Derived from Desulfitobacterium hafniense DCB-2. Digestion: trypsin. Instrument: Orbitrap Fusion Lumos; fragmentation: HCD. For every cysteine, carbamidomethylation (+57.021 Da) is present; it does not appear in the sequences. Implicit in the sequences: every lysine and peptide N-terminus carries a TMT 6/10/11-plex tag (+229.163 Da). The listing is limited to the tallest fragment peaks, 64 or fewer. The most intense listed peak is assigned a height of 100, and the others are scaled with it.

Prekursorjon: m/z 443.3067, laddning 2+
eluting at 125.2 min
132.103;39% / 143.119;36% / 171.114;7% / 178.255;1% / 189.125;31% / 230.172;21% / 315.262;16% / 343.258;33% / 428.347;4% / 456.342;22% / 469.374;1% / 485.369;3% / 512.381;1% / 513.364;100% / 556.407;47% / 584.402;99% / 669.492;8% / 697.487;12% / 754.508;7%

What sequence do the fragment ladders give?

The 2+ precursor at m/z 443.3067 corresponds to a neutral mass of 884.599 Da.

Start at 1.007 (a proton) and follow the b series from the N-terminus:
b1 343.258: +342.251 = L/I with the terminal +229.16
b2 456.342: +113.084 = L/I
b3 513.364: +57.022 = G
b4 584.402: +71.038 = A
b5 697.487: +113.085 = L/I
b6 754.508: +57.021 = G
Subtract the last b ion from the whole peptide (MH+, less water): 113.09 = L/I

The peptide matched here is LLGALGL; its mass is calculated as 884.590 Da. The steps do not tell L from I, so the letters chosen there are not shown by the ladders.

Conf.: very strong, 99%
Annotation:
132.103 → y1
171.114 → y2-H2O
189.125 → y2
230.172 → cleaved tag
315.262 → a1
343.258 → b1
428.347 → a2
456.342 → b2
485.369 → a3
513.364 → b3
556.407 → a4
584.402 → b4
669.492 → a5
697.487 → b5
754.508 → b6